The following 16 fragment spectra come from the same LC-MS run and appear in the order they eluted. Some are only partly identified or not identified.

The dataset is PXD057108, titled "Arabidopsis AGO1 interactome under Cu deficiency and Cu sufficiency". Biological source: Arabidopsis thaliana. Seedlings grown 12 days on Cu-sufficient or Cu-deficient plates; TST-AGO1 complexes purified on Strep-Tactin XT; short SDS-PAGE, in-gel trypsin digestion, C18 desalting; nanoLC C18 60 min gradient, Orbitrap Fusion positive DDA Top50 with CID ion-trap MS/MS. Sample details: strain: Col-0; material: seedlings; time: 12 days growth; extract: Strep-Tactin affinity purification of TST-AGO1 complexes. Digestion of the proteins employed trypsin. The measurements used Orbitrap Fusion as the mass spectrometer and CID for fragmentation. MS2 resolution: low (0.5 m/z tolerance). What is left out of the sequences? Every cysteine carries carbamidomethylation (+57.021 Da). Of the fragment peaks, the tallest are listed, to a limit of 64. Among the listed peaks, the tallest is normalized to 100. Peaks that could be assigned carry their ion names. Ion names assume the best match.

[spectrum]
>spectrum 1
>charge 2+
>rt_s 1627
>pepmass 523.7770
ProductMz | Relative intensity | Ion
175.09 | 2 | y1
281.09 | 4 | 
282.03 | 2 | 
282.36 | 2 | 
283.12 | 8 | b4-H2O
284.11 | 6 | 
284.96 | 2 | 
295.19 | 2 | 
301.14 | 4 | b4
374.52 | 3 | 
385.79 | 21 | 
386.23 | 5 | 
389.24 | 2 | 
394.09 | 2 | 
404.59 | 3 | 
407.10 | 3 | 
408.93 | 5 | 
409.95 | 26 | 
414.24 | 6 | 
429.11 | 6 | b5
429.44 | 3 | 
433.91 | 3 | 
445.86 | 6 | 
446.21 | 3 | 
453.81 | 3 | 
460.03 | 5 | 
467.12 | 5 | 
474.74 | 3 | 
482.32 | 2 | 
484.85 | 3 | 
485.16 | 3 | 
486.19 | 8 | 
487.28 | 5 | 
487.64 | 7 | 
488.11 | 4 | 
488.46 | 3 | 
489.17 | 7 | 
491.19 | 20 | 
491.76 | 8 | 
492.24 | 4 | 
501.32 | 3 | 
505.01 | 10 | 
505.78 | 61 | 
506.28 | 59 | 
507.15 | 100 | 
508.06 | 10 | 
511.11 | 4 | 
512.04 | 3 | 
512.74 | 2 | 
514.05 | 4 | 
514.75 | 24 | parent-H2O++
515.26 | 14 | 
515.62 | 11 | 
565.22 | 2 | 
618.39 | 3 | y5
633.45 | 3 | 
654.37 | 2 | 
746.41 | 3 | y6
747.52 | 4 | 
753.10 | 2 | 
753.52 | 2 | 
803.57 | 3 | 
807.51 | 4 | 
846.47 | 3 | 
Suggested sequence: VGSGQMLAQR
Probability correct: 0.90
Other possibilities: none
Matched intensity: 9%; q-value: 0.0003; Order not shown by the fragments: V1-G4, M6-Q9

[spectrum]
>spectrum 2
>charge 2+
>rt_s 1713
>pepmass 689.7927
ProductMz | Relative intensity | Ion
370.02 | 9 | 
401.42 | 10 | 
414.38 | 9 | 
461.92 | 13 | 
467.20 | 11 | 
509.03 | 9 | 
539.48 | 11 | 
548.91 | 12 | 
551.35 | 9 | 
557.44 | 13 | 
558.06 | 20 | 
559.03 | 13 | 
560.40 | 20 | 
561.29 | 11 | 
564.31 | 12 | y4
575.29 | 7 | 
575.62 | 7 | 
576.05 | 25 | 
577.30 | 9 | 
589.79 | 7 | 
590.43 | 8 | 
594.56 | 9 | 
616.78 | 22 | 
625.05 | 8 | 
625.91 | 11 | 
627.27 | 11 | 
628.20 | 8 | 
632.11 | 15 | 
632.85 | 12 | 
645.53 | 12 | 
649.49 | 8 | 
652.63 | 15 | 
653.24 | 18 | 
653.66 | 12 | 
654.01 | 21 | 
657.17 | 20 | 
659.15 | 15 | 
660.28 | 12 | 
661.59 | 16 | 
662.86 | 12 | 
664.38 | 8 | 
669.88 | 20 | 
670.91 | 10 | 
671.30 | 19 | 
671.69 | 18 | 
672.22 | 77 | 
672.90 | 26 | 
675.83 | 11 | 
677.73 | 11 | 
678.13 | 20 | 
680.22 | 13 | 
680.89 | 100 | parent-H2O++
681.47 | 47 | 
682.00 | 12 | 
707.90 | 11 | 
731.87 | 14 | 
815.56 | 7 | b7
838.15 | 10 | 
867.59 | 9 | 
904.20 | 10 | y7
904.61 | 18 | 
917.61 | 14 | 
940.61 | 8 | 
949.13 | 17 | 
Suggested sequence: QMTNPDQEMER
Probability correct: 0.90
Other possibilities: none
Matched intensity: 13%; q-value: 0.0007; Order not shown by the fragments: Q1-N4, P5-Q7, E8-R11

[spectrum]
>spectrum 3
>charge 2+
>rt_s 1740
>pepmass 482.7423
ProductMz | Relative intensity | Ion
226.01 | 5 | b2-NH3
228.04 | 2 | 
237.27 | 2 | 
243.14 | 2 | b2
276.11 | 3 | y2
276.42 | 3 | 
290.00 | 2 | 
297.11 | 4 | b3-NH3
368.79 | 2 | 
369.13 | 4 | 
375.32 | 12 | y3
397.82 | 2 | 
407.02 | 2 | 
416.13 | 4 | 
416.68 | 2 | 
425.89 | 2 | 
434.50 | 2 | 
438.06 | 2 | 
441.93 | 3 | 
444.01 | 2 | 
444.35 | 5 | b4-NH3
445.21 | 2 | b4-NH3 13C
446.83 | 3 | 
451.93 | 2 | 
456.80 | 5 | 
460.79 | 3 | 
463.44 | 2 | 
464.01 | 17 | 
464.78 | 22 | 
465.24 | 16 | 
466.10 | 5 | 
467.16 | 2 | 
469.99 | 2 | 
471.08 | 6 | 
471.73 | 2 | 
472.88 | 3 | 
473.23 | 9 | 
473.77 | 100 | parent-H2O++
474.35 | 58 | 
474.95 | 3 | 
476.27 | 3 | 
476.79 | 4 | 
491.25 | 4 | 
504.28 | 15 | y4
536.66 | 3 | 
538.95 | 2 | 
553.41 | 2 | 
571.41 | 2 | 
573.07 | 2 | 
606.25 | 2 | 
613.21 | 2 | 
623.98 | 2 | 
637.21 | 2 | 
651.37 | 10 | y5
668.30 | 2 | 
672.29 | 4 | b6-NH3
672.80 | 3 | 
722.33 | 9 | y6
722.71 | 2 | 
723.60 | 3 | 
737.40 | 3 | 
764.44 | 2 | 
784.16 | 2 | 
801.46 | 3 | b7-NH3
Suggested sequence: QNAFEVEK
Probability correct: 0.98
Other possibilities: none
Matched intensity: 42%; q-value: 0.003; Order not shown by the fragments: Q1-N2, E7-K8

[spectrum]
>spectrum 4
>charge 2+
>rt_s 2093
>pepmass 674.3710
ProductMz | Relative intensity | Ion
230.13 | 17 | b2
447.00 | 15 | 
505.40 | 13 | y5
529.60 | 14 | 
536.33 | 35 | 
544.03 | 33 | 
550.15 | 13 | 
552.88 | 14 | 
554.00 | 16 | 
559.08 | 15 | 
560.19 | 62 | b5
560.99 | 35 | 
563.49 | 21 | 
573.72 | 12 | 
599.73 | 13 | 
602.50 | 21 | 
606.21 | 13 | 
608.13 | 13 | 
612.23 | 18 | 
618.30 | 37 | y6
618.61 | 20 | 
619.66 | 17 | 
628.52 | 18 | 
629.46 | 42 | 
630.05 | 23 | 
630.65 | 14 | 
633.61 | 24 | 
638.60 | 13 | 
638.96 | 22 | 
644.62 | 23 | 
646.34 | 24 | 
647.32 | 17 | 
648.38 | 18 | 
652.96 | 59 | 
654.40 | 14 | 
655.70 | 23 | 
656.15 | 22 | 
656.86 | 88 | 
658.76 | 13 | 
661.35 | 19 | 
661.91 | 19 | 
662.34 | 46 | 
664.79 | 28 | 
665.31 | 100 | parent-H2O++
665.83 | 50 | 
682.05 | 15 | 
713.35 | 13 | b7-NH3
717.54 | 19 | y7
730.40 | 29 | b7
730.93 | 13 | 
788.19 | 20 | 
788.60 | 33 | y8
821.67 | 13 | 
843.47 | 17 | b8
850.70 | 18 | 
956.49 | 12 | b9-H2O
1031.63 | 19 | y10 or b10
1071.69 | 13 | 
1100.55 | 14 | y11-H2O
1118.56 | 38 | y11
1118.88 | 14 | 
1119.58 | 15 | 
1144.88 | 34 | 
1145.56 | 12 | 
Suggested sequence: TKSNEAVLMGIGK
Probability correct: 0.99
Other possibilities: none
Matched intensity: 27%; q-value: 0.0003; Order not shown by the fragments: T1-K2, S3-E5, M9-K13

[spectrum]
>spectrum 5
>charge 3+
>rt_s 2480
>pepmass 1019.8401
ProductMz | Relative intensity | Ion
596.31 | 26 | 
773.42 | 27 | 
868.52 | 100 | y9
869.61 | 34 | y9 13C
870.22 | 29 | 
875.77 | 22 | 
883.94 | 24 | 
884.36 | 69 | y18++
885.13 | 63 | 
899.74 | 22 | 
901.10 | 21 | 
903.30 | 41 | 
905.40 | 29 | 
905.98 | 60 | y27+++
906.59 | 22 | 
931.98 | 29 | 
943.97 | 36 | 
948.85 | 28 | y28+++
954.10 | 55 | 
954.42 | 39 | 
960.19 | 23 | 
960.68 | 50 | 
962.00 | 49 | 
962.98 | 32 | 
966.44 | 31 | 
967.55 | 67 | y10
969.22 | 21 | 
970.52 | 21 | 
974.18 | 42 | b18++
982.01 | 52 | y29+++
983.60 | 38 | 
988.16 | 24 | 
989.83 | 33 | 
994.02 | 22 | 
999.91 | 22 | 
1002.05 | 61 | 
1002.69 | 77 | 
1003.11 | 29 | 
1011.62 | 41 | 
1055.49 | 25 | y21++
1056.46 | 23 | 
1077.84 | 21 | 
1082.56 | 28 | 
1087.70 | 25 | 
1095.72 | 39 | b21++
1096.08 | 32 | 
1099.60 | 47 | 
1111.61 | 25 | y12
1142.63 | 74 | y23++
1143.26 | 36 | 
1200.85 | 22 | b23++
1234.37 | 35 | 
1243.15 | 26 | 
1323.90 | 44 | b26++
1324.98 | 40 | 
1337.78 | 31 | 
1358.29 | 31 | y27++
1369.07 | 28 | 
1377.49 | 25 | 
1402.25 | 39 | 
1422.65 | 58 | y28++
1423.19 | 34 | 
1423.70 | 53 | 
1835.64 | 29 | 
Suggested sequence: NVEACSLSSSQQPKPSFVSGVPNSSAPPAK
Probability correct: 0.90
Other possibilities: none
Matched intensity: 32%; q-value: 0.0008; Order not shown by the fragments: A4-L7, S10-Q12, P13-V18, S19-G20, P22-N23, S24-A26, P27-K30

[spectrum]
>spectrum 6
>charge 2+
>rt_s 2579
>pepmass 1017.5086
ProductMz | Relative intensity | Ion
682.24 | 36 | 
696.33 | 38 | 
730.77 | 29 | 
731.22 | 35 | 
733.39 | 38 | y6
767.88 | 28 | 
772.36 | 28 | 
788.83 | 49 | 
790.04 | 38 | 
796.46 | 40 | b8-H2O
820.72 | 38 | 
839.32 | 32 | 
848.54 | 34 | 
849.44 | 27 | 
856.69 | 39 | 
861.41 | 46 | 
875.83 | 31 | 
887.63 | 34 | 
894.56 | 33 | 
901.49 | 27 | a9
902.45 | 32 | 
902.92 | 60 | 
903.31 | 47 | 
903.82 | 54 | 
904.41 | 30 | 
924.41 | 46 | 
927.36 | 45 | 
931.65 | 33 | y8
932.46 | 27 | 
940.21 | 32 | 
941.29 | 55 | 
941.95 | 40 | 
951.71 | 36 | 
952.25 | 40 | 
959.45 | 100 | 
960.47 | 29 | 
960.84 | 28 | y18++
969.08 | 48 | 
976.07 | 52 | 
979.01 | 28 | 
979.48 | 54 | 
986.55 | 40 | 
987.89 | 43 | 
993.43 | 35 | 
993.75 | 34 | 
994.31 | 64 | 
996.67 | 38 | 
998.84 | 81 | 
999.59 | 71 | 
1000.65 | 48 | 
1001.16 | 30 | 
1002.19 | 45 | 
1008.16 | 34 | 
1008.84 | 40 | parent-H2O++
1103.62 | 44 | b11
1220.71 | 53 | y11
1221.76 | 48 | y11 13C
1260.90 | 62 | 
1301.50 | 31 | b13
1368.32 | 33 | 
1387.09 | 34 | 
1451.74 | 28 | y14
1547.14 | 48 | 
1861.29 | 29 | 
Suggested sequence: LINELSGSDSSPTTNTIER
Probability correct: 0.90
Other possibilities: none
Matched intensity: 16%; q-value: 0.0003; Order not shown by the fragments: I2-L5, S6-S8, D9-S11, P12-T13, T14-R19

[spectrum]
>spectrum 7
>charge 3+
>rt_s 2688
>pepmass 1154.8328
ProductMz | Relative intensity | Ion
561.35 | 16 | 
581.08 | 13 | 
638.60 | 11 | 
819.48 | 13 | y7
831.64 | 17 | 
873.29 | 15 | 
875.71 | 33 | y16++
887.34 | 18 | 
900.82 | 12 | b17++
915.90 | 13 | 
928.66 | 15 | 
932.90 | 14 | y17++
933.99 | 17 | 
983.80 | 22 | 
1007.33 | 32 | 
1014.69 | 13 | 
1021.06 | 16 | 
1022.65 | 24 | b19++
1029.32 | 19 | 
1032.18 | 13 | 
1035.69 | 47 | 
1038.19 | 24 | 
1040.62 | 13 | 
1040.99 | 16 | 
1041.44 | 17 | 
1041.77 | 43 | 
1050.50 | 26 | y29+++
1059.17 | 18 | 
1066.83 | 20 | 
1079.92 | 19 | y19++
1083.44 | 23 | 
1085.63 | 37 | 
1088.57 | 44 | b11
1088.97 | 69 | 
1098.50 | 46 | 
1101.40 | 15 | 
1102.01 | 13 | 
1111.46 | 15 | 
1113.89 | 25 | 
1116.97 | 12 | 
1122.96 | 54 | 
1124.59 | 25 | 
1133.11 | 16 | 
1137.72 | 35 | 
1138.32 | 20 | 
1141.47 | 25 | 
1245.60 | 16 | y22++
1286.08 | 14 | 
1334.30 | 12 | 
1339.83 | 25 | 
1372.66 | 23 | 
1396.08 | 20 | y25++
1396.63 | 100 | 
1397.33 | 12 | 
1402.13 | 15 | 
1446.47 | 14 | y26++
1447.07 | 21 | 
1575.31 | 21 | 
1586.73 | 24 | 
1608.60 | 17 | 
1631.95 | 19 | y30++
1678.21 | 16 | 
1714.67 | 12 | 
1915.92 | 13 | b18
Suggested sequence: SLNGEATGQDDESFFDSDQQGDDGKSTELNQK
Probability correct: 0.90
Other possibilities: none
Matched intensity: 18%; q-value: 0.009; Order not shown by the fragments: S1-L2, G4-A6, G8-D10, E12-S13, Q20-K25, S26-K32

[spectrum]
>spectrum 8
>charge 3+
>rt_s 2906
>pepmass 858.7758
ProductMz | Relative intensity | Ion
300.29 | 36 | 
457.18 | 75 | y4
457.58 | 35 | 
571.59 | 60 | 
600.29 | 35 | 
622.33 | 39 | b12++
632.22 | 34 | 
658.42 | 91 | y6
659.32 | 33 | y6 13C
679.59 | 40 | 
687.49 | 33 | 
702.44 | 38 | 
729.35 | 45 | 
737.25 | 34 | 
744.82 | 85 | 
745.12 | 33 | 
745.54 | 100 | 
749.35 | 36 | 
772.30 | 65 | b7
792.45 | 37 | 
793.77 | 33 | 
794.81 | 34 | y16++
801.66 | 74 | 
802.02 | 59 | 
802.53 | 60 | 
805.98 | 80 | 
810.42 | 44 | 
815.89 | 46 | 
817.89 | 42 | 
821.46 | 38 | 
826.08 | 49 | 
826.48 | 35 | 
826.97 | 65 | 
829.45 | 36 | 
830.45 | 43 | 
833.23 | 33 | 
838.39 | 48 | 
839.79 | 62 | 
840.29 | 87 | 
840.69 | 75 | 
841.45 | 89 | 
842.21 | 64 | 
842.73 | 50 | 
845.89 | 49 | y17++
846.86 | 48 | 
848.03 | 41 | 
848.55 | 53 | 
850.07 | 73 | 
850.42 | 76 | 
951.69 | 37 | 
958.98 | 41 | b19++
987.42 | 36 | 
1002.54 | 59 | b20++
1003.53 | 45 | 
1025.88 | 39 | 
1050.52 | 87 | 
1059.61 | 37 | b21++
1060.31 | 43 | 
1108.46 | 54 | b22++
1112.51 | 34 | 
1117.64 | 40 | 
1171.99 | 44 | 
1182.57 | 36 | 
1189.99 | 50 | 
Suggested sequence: ISLKDQSITGSLSSGEAEISNPQGR
Probability correct: 0.90
Other possibilities: none
Matched intensity: 18%; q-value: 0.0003; Order not shown by the fragments: I1-S7, G10-L12, S13-I19, Q23-R25

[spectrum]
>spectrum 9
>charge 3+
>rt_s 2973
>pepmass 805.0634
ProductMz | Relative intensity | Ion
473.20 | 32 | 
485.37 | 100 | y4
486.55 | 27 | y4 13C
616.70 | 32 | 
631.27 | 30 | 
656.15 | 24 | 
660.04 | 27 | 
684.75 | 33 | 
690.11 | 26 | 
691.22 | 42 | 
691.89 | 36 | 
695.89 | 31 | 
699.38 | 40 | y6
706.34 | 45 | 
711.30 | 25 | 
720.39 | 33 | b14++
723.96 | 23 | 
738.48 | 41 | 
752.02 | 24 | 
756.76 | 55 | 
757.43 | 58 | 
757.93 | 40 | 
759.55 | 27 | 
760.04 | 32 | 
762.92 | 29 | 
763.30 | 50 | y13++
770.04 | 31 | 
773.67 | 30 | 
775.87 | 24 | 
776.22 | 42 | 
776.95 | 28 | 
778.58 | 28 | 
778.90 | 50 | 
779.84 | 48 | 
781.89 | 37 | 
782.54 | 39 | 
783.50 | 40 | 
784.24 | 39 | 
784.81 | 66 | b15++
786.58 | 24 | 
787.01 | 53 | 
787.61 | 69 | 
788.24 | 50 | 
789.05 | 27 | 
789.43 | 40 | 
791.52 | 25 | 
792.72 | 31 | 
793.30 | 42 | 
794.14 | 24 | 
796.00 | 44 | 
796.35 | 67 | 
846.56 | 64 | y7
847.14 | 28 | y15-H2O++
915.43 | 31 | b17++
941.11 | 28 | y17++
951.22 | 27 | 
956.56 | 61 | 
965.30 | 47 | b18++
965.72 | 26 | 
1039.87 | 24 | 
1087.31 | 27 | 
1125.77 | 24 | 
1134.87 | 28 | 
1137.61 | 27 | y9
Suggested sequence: GSPYKAVGEDGNTYQFDVPQIK
Probability correct: 0.90
Other possibilities: none
Matched intensity: 23%; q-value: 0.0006; Order not shown by the fragments: G1-K5, A6-E9, D10-T13, P19-K22

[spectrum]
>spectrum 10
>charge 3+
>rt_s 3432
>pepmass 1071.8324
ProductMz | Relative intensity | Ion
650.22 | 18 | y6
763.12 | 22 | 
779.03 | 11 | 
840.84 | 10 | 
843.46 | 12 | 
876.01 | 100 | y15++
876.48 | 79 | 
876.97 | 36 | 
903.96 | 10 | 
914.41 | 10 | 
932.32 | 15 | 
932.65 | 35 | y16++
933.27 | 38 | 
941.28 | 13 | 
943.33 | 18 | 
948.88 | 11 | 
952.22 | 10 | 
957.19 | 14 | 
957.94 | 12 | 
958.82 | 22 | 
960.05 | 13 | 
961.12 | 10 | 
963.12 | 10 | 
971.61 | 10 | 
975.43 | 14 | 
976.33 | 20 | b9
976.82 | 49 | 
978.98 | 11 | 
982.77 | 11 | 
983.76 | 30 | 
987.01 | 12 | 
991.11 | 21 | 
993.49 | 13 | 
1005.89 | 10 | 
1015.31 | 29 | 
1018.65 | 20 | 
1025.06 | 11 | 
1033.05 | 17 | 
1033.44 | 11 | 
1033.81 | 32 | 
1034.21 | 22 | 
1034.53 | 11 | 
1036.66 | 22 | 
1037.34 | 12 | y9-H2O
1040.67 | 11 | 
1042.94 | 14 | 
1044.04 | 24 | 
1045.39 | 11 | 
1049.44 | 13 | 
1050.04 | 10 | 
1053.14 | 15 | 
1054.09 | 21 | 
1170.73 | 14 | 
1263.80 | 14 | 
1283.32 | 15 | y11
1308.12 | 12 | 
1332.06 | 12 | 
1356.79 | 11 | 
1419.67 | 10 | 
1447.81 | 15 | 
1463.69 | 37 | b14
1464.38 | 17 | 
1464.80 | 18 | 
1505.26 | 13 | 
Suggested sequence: YQQAAQNATTDSALPELQNNCNMFVASAR
Probability correct: 0.60
Other possibilities: another sequence or form - 0.40

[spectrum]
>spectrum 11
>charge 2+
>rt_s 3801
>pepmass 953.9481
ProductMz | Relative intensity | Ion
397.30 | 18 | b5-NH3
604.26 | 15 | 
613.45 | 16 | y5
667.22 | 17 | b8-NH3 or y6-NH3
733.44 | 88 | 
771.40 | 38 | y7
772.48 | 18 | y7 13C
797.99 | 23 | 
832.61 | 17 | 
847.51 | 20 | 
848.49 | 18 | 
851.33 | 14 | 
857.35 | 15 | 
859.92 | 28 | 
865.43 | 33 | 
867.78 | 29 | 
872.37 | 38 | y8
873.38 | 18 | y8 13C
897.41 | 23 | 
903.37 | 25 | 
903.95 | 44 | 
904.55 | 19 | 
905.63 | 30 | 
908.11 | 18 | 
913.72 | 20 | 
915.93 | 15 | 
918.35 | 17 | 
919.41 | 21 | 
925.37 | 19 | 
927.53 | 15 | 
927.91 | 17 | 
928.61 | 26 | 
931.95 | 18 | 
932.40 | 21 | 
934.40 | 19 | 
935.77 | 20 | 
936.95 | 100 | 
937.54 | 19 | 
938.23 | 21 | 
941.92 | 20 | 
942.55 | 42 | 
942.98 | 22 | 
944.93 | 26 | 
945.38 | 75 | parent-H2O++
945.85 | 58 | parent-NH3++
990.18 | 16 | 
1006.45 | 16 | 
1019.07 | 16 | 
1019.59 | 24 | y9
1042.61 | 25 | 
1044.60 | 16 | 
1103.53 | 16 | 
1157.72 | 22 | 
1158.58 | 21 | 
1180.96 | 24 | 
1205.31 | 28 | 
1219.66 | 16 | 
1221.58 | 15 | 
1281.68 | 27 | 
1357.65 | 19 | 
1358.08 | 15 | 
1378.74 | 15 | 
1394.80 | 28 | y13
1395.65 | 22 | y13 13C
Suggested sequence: QGGNGVNGGFFTSAGSFFR
Probability correct: 0.90
Other possibilities: none
Matched intensity: 23%; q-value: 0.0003; Order not shown by the fragments: Q1-V6, N7-F10, S13-A14, G15-R19

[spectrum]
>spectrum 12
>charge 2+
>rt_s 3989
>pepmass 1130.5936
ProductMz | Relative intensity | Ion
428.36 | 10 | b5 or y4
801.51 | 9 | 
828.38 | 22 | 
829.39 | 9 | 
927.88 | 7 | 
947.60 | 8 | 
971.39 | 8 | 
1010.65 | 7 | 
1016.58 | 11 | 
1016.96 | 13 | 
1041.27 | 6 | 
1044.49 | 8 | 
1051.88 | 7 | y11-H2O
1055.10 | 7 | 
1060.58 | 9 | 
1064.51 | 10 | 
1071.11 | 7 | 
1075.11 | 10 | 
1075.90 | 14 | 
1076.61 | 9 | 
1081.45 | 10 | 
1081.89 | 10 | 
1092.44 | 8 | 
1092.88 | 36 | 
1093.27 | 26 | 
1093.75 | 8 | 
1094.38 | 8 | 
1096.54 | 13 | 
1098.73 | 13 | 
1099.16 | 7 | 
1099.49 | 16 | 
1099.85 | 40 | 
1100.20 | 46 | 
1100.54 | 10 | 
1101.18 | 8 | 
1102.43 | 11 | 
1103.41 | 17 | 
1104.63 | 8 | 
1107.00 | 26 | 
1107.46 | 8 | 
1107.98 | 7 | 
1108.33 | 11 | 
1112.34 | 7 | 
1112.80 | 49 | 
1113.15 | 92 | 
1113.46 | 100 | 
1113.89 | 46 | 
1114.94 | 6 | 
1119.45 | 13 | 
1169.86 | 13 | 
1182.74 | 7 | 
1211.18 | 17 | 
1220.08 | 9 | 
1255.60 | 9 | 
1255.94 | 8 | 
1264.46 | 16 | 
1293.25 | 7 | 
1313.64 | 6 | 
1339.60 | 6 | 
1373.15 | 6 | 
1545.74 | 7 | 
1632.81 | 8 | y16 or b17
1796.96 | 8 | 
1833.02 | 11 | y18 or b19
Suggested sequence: SLAGVTVCDAGCGTGLLSIPLAK
Probability correct: 0.50
Other possibilities: another sequence or form - 0.50

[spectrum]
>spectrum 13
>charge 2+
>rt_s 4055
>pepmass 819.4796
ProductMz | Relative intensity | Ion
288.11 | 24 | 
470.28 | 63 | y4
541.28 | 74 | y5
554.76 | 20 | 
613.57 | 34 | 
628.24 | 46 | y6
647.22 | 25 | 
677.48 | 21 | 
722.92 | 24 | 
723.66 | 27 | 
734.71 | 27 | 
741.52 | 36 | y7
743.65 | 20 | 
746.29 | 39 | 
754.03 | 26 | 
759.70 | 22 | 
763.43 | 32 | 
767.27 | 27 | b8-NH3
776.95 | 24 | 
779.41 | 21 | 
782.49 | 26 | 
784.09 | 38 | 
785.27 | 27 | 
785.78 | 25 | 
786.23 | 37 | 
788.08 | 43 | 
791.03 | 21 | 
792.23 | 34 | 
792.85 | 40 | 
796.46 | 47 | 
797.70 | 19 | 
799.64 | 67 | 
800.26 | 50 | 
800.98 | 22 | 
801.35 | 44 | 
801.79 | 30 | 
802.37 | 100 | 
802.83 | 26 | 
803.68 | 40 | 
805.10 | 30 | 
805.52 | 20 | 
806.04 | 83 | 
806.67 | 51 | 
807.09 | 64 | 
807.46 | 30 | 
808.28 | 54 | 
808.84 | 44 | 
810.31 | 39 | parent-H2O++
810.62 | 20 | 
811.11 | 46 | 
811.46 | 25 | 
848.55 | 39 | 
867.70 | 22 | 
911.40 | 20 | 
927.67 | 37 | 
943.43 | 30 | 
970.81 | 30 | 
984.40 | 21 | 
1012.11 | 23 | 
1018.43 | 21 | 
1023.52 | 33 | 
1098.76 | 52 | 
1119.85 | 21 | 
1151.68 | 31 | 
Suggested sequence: TALVSIQALLSAPEPK
Probability correct: 0.75
Other possibilities: another sequence or form - 0.25

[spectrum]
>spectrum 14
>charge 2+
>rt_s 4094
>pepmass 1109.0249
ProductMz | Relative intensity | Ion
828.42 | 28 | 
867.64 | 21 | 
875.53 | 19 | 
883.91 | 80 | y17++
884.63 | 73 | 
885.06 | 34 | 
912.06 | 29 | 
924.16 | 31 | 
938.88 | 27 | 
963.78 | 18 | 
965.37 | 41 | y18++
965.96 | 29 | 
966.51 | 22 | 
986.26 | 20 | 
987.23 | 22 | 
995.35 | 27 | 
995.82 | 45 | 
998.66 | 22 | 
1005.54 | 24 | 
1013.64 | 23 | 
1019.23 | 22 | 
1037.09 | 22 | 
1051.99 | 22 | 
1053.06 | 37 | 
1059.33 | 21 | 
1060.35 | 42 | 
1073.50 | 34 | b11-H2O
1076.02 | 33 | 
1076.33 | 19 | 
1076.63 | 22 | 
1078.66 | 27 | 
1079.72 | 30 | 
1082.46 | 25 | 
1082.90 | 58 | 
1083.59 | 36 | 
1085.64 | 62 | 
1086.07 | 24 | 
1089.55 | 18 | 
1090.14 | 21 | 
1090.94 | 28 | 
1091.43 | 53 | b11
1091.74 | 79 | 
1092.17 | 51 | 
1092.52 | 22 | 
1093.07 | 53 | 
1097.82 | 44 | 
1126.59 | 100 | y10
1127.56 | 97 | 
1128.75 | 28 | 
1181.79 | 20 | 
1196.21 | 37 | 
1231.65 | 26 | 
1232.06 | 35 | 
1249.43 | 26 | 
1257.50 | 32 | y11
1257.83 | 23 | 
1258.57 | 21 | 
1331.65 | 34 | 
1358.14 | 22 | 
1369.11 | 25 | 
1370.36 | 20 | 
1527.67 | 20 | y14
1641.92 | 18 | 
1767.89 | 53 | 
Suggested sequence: SSLYPAANGVMPGFTDFSMPK
Probability correct: 0.90
Other possibilities: none
Matched intensity: 17%; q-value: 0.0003; Order not shown by the fragments: S1-L3, P5-A7, N8-V10, P12-K21

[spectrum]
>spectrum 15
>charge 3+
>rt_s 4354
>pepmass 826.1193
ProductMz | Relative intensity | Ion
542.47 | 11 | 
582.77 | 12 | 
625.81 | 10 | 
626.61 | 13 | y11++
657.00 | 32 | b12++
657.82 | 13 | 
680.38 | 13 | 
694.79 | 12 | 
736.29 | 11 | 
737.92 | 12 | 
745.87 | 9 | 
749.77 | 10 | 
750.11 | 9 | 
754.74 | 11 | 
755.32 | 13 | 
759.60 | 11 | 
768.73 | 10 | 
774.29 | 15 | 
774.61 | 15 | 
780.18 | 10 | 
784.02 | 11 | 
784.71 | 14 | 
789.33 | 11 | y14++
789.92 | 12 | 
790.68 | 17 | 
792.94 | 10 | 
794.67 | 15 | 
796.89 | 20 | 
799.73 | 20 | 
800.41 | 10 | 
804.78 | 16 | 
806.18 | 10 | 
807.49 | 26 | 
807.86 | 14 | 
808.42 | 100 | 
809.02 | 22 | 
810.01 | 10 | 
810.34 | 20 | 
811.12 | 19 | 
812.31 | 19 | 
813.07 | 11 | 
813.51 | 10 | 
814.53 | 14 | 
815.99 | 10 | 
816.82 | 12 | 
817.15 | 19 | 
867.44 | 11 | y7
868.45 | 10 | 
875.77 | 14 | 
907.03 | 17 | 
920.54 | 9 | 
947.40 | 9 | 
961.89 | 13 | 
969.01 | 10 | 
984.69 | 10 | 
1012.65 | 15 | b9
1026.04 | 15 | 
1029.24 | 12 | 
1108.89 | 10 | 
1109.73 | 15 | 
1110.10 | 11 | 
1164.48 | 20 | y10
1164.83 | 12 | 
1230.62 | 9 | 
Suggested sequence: KIVQSLTEIVNSPEAEIYAMLK
Probability correct: 0.90
Other possibilities: none
Matched intensity: 11%; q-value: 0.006; Order not shown by the fragments: K1-E8, V10-N11, P13-A15, E16-K22

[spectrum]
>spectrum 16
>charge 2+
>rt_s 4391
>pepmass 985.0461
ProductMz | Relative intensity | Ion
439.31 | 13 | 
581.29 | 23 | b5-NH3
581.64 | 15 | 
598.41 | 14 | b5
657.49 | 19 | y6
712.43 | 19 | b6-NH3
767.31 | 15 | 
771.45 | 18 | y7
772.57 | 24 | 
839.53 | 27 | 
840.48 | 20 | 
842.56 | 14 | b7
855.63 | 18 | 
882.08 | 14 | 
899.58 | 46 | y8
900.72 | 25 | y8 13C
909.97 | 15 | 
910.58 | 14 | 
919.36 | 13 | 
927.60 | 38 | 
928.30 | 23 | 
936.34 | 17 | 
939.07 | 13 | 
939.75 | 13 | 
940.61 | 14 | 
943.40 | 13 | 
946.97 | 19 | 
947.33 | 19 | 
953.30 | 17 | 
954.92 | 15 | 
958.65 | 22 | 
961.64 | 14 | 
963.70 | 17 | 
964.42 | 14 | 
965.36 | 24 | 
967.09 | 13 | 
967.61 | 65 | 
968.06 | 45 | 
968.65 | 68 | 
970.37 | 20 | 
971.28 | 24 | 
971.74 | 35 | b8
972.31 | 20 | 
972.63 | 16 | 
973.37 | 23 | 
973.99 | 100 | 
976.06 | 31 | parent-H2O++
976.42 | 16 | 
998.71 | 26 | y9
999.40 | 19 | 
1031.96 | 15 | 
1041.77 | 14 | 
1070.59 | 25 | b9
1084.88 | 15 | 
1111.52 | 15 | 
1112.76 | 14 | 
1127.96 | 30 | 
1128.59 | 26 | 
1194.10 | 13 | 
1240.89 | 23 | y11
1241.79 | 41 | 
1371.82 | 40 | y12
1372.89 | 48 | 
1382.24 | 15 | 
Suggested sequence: QLENIMLEVQNGVQLLK
Probability correct: 0.90
Other possibilities: none
Matched intensity: 24%; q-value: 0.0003; Order not shown by the fragments: Q1-I5, G12-K17